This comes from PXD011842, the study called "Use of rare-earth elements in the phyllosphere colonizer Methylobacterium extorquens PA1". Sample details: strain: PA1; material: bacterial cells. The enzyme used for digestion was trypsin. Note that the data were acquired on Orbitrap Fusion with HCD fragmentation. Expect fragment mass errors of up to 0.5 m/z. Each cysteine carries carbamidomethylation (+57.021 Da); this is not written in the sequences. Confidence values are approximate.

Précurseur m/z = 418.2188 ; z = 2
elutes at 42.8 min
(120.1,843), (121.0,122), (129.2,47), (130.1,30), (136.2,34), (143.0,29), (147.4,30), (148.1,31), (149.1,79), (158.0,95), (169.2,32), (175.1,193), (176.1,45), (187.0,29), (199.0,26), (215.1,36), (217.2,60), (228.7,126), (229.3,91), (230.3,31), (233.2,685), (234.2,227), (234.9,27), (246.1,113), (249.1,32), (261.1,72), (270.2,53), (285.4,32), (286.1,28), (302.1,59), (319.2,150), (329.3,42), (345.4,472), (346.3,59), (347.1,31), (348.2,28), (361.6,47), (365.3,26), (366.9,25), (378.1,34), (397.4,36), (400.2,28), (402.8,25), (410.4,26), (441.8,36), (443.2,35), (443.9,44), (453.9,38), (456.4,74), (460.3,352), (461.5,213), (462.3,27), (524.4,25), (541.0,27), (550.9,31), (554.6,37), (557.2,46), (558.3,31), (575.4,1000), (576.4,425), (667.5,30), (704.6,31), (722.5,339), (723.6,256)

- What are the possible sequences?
  LFDDVAR (confidence 99%)

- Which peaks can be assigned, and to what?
  - F immonium, 120.1
- y1-NH3, 158.0
- y1, 175.1
- y2-NH3, 229.3
- a2, 233.2
- y2, 246.1
- y3, 345.4
- y4-NH3, 443.2
- y4, 460.3
- y5, 575.4
- y5 iso1, 576.4
- y6, 722.5

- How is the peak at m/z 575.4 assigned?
  The identity of the m/z 575.4 peak is y5: the last 5 residues (DDVAR), charge 1+.

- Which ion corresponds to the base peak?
  m/z 575.4: y5, the last 5 residues (DDVAR), charge 1+.

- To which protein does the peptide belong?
  Accessory factor UbiK family protein (BK022_25400, A0A1S1P0E7), residues 7 to 13.

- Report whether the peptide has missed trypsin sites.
  Zero.